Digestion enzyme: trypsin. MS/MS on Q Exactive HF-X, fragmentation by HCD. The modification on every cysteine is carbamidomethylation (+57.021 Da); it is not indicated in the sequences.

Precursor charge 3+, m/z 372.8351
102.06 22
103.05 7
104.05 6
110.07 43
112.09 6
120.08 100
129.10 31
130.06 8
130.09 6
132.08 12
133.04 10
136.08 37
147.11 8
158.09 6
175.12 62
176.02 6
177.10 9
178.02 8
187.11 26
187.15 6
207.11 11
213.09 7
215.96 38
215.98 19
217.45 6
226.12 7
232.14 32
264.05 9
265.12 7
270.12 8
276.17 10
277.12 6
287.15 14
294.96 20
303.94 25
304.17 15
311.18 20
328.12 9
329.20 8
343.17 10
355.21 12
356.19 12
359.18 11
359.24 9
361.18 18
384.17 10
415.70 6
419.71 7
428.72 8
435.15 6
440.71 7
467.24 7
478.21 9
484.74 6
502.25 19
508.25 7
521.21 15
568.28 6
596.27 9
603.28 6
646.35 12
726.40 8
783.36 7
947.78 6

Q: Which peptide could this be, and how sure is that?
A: FRYECEGR
Match probability: 99%
Close rivals: nothing close

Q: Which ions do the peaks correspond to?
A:
175.12,y1+
232.14,y2+
361.18,y3+
521.21,y4+
304.17,b2+
467.24,b3+
596.27,b4+
158.09,y1-NH3+
343.17,y3-H2O+
287.15,b2-NH3+
102.06,immonium E
112.09,immonium R-NH3
120.08,immonium F
133.04,immonium C(cam)
136.08,immonium Y

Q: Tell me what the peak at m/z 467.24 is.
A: m/z 467.24: b3+, the first 3 residues (FRY), charge 1+.

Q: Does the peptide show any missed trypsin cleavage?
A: n = 1; after R2.

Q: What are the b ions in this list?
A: b2, b3 and b4.

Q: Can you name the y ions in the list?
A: y1, y2, y3 and y4.